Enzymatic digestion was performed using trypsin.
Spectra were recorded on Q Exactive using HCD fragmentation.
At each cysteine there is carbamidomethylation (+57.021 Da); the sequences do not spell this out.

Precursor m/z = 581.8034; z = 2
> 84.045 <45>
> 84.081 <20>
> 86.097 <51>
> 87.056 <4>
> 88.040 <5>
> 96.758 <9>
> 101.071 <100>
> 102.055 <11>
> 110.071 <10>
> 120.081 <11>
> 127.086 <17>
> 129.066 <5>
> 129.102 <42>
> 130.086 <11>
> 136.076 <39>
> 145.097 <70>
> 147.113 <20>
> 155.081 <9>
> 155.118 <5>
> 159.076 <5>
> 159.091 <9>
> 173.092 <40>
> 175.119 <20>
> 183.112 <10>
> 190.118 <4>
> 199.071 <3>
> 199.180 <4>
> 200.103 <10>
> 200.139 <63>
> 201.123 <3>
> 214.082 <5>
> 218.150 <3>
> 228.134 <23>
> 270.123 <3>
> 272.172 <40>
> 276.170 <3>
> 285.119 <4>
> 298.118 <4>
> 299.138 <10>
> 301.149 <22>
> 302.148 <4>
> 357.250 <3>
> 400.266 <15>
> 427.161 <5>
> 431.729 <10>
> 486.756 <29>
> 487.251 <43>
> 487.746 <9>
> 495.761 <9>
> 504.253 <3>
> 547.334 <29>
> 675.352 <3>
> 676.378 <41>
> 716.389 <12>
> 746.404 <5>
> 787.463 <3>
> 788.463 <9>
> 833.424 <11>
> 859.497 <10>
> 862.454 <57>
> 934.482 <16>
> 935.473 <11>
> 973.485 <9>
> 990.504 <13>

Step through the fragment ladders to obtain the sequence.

Neutral precursor mass: 1161.592 Da, from m/z 581.8034 at charge 2+.

y-ion series, C-terminus onward, starting at 19.018 (water plus a proton):
y1 175.119: +156.101 = R
y2 272.172: +97.053 = P
y3 400.266: +128.094 = K
y4 547.334: +147.068 = F
y5 676.378: +129.044 = E
y6 862.454: +186.076 = W
y7 990.504: +128.050 = Q
Gap from the last y ion to MH+: 172.10 = a gap that may be A + T (this step gives no order)

b ladder, starting at 1.007 for a proton, read from the N-terminus:
b2 173.092: +172.085 = a gap that may be A + T (this step gives no order)
b3 301.149: +128.057 = Q

Partial sequence: <gap 172.085>QWEFKPR.

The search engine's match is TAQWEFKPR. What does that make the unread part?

TA weighs 172.085, for the gap of 172.085.
The whole peptide comes to 1161.593 Da, against 1161.592 measured.

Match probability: 99%
Fragment annotation:
  175.12 y1
  272.17 y2
  400.27 y3
  547.33 y4
  676.38 y5
  862.45 y6
  431.73 y6++
  990.50 y7
  495.76 y7++
  173.09 b2
  301.15 b3
  973.49 y7-NH3
  486.76 y7-H2O++
  487.25 y7-NH3++
  155.08 b2-H2O
  145.10 a2
  200.10 int AQ
  276.17 int FK
  84.05 E-H2O immonium
  84.08 K-NH3 immonium
  101.07 Q immonium
  102.06 E immonium
  120.08 F immonium
  159.09 W immonium